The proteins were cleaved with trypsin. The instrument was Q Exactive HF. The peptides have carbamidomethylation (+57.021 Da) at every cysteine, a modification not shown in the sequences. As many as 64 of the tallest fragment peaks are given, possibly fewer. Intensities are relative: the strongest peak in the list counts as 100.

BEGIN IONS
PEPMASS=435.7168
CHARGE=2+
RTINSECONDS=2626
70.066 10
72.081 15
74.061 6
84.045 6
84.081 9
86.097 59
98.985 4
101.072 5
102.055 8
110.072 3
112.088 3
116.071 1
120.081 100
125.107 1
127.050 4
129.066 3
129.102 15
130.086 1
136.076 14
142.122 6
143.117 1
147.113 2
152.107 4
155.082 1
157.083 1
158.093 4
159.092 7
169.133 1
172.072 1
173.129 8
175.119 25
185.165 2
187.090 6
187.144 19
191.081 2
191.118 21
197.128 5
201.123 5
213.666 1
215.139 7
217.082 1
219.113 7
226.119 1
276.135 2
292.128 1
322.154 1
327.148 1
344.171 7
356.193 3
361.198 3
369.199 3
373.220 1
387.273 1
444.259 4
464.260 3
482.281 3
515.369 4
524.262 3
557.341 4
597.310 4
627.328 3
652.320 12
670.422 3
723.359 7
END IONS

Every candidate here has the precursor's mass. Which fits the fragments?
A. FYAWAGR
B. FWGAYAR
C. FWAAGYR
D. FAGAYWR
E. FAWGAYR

D: FAGAYWR. b and y ions that find a matching peak: 2 for A, 2 for B, 2 for C, 7 for D and 4 for E.

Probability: 99%
Fragment matches:
* 120.081 = immonium F
* 175.119 = y1
* 191.118 = a2
* 136.076 = immonium Y
* 652.320 = y5
* 219.113 = b2
* 723.359 = y6
* 159.092 = immonium W
* 344.171 = y2-NH3
* 101.072 = AG-CO internal
* 158.093 = y1-NH3
* 129.066 = AG internal
* 524.262 = y3
* 112.088 = immonium R-NH3
* 361.198 = y2
* 276.135 = b3
* 292.128 = GAY internal